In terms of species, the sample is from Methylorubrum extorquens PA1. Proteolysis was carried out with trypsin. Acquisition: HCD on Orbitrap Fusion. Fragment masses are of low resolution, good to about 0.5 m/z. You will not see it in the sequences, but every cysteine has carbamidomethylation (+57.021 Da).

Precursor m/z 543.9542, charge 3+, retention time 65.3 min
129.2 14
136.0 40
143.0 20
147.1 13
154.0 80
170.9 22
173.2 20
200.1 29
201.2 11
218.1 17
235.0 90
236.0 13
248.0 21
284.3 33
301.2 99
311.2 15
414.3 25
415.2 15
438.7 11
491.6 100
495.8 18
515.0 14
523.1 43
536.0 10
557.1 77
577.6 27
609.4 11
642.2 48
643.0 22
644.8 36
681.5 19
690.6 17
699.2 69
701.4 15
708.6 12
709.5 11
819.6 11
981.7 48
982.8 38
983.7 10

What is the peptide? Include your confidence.
SM(ox)LGIMPGHIYLPGK
Reliability: 0.99

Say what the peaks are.
491.6 y9++, 301.2 y3, 235.0 b2, 557.1 y10++, 981.7 y9, 642.2 y12++, 136.0 Y immonium, 982.8 y9 13C, 577.6 y5, 414.3 y4 or y7++, 690.6 y6, 129.2 y1-H2O, 147.1 y1